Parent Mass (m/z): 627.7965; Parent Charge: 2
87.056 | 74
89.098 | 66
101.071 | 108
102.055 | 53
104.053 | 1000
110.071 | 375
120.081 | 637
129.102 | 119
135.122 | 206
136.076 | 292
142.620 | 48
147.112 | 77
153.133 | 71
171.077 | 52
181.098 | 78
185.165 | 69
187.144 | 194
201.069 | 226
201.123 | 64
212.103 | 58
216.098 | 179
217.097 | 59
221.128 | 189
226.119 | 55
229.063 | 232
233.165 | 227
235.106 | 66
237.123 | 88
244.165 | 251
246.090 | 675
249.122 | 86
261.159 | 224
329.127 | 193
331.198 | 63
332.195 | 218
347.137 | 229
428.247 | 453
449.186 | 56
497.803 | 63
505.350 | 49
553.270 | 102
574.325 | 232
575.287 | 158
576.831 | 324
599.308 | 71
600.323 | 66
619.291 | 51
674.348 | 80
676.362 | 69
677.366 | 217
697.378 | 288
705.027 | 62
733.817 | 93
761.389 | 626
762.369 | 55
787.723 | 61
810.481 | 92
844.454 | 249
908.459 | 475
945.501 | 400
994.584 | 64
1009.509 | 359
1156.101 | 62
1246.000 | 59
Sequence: MNTFSVM[+15.9949]PSPK
Estimated confidence: secure, 99%
Formula: C54H87N13O17S2; Calculated monoisotopic mass: 1253.5784 Da; Intensity explained: 60%
Ion assignments: y1 +K at 147.112, y2 +P at 244.165, y3 +S at 331.198, y4 +P at 428.247, y5 +M[+15.9949] at 575.287, y6 +V at 674.348, y7 +S at 761.389, y8 +F at 908.459, y9 +T at 1009.509, b2 +MN at 246.090, b3 +T at 347.137, y1-H2O at 129.102, y8-CH4SO at 844.454, y9-CH4SO at 945.501, y10-H2O++ at 553.270, b2-NH3 at 229.063, b3-H2O at 329.127, precursor-NH3++ at 619.291, NT internal at 216.098, FS-H2O internal at 217.097, TF-CO internal at 221.128, FS internal at 235.106, TF internal at 249.122, N immonium at 87.056, M immonium at 104.053, F immonium at 120.081

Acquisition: Sample source (organism): Homo sapiens. Sample conditions: strain: HCA2-hTert; material: primary fibroblasts; genotype: ATG7 knockout; treatment: heavy SILAC labeling (13C6 Arg, 13C6 Lys); time: 2 days of labeling; medium: SILAC MEM with 15% dialyzed FBS; setting: confluent quiescent culture. These are HCD spectra.